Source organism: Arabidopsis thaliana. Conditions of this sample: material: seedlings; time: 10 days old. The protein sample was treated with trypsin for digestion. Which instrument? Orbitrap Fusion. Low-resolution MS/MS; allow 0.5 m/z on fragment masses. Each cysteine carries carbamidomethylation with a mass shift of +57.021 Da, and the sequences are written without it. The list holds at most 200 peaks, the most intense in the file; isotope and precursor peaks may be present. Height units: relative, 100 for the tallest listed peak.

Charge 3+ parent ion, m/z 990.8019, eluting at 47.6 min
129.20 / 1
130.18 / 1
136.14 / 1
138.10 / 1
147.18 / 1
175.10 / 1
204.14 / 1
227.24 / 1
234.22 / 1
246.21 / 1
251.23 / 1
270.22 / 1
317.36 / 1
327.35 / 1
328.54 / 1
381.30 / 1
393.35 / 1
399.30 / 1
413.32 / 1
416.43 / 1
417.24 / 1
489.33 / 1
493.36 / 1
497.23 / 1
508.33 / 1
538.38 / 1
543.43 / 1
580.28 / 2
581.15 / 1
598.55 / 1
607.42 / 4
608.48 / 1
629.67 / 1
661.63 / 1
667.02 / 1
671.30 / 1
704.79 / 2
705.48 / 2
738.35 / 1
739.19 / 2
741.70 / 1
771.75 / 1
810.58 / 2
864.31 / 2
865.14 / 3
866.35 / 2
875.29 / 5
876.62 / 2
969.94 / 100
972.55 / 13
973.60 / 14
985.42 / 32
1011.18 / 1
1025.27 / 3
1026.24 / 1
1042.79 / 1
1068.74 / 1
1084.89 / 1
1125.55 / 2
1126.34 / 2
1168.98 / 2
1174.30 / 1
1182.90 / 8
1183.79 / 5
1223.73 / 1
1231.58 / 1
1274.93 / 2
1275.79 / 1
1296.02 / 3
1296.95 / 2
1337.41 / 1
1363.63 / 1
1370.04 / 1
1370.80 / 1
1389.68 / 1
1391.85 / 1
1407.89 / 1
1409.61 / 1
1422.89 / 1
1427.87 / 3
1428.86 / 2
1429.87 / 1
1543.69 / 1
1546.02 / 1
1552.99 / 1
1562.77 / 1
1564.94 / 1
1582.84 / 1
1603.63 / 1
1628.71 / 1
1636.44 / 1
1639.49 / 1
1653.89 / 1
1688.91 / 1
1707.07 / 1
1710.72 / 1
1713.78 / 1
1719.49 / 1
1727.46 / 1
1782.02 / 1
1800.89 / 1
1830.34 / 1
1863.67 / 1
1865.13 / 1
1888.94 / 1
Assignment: RLENFGFIQFRPGGEYHSNNPEM[Oxidation]SK, good, 90%
Modified residues: oxidation on M23 | Theoretical neutral mass: 2969.3879 Da | Error: -1.3 ppm | Neutral mass: 2969.384 Da
What each peak is:
1182.90  b20++
875.29  b15++
607.42  y5
1296.02  b22++
1025.27  b17++
608.48  y5 13C